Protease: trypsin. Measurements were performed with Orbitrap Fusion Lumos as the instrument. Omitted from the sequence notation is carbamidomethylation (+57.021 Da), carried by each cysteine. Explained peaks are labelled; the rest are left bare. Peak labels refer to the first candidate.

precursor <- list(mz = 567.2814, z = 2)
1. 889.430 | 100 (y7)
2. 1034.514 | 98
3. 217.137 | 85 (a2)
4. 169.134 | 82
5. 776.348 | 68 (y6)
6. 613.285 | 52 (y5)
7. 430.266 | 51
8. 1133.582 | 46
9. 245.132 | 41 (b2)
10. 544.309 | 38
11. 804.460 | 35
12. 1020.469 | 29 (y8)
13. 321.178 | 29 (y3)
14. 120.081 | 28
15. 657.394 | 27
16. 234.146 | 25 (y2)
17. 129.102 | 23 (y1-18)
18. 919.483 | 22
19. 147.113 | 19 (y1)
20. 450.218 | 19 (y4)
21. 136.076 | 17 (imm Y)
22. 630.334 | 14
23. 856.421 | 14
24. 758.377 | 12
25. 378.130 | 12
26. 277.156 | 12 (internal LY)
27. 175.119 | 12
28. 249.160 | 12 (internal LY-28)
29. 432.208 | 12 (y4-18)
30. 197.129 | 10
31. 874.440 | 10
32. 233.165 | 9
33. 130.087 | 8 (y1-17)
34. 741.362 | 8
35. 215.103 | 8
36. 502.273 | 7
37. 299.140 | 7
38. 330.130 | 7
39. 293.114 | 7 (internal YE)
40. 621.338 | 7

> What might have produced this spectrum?
LMLYYESSK
Assignment confidence: confident
Alternatives: none

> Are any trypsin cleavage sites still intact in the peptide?
Count: 0.

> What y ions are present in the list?
y1, y2, y3, y4, y5, y6, y7 and y8.

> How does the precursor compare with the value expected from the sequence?
Calculated m/z 567.2810 implies an error of +0.7 ppm.

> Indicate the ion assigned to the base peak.
That peak, m/z 889.430, is y7: the last 7 residues (LYYESSK), charge 1+.